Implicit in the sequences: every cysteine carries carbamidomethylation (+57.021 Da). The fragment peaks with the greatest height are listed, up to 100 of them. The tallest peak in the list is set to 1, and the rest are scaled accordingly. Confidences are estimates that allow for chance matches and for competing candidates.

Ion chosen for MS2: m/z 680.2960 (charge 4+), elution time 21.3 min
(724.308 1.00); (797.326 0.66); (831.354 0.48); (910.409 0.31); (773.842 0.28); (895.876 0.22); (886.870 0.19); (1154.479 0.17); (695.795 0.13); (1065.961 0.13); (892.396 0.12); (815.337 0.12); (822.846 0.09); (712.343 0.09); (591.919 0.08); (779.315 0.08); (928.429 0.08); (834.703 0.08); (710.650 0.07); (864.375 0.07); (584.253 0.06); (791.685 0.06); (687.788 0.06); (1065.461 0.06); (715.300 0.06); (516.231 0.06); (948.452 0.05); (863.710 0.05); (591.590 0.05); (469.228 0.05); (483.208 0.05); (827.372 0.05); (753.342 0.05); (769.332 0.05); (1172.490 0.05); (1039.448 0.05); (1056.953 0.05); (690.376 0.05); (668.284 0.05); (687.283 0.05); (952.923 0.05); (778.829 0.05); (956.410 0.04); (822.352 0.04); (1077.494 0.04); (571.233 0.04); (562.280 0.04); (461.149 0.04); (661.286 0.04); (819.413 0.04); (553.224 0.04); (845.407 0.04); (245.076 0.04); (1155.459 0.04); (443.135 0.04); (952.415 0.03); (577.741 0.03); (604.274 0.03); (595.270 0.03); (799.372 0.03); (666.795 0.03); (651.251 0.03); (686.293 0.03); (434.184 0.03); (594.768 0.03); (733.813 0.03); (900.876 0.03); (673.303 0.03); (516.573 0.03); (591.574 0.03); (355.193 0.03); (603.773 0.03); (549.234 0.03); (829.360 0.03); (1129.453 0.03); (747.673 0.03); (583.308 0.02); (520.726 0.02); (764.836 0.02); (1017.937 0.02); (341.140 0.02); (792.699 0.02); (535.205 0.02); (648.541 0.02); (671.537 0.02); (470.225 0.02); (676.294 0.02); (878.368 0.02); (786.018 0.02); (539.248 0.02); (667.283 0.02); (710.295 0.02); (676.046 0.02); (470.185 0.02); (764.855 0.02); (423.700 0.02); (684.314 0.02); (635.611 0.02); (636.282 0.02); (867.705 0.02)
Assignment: ESEDKPEIEDVGS(-18.01)DEEEEKKDGDK - high
Modified residues: dehydration on S13 | Precursor error: -4.6 ppm | Explained intensity: 80% | Bonds covered: 20 of 23 | From protein: Heat shock protein HSP 90-alpha (HSP90AA1, P07900) | Location: 251-274 | Organism: Homo sapiens | Order not shown by the fragments: D21-K24
Interpreted peaks: 245.076 internal-ED | 355.193 internal-KPE | 434.184 y4 | 443.135 b4-H2O | 461.149 b4 | 469.228 internal-PEIE | 483.208 y13(3+) | 516.231 y14(3+) | 520.726 b9-NH3(2+) | 539.248 y9(2+) | 562.280 y5 | 571.233 b5-H2O | 577.741 b10-H2O(2+) | 584.253 internal-PEIED | 594.768 y10-H2O(2+) | 595.270 y10-H2O(2+) isotope | 603.773 y10(2+) | 604.274 y10(2+) isotope | 636.282 b11(2+) | 661.286 y11(2+) | 668.284 b6-H2O | 676.046 p-NH3(4+) | 676.294 p-NH3(4+) isotope | 686.293 b6 | 687.283 y12-NH3(2+) | 687.788 y12-NH3(2+) isotope | 690.376 y6 | 695.795 y12(2+) | 710.650 y19(3+) | 715.300 y13-H2O(2+) | 724.308 y13(2+) | 753.342 y20(3+) | 764.836 y14-H2O(2+) | 773.842 y14(2+) | 791.685 y21(3+) | 797.326 b7-H2O | 815.337 b7 | 819.413 y7 | 822.352 y15-H2O(2+) | 822.846 y15-NH3(2+) | 831.354 y15(2+) | 834.703 y22(3+) | 863.710 y23(3+) | 886.870 y16-H2O(2+) | 895.876 y16(2+) | 910.409 b8-H2O | 928.429 b8 | 948.452 y8 | 952.415 y17(2+) | 952.923 y17(2+) isotope | 1039.448 b9-H2O | 1056.953 y19-NH3(2+) | 1065.461 y19(2+) | 1065.961 y19(2+) isotope | 1077.494 y9 | 1154.479 b10-H2O | 1155.459 b10-NH3 | 1172.490 b10

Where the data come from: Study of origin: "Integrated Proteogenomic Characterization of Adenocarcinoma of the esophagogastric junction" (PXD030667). The analysed material came from Homo sapiens. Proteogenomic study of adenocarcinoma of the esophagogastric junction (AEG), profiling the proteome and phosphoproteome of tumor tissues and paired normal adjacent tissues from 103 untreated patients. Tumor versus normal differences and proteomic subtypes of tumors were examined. Digested with trypsin. Acquisition was done on autoflex.